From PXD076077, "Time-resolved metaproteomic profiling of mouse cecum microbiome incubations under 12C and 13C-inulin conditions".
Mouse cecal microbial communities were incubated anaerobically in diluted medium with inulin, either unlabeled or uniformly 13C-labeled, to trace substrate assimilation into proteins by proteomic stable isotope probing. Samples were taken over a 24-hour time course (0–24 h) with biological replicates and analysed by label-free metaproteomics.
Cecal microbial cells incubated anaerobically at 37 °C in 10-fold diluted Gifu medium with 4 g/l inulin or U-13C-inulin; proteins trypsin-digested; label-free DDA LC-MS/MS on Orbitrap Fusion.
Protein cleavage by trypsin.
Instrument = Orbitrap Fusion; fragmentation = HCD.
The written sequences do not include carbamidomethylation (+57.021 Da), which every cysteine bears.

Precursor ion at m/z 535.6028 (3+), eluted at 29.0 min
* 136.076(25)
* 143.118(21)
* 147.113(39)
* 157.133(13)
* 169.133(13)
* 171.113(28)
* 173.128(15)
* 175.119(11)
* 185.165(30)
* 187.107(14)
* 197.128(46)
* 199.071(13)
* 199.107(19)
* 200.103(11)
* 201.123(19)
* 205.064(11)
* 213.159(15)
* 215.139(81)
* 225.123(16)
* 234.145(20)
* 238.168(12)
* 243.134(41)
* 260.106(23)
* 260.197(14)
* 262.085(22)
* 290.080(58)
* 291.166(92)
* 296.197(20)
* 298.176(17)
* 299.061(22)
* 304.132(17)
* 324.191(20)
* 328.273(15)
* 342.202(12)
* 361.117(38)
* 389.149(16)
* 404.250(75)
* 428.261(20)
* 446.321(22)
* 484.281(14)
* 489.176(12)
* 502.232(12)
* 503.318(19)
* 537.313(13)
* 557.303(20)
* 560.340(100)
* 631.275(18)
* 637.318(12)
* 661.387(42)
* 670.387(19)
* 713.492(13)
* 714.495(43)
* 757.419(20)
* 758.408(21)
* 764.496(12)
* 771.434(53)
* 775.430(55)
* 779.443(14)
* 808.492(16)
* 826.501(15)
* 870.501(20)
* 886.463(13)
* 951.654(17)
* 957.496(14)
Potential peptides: {"ELVCEAQNTGVIGSK": "99%"}
Modifications: only the fixed ones
Monoisotopic mass: 1603.7876 Da
Error: -0.6 ppm
Intensity explained: 61%
Measured neutral mass: 1603.787 Da
Residues the ladder does not order: E1-L2, A6-Q7
Marked peaks:
ion	m/z
y6+	560.34
y3+	291.17
a2+	215.14
y4+	404.25
int CE	290.08
y8+	775.43
y7+	661.39
b2+	243.13
y1+	147.11
int CEA	361.12
int LV-CO	185.17
int IG	171.11
int VC	260.11
int CE-CO	262.09
int IG-CO	143.12
y8-NH3+	758.41
y8-H2O+	757.42
b3-H2O+	324.19
y2+	234.15
y5+	503.32
b5+	631.28
b2-H2O+	225.12
int VCE	389.15
int LV	213.16
y10-NH3+	957.50
y9-NH3+	886.46
int CEAQ	489.18
b3+	342.20
b4+	502.23
int AQ	200.10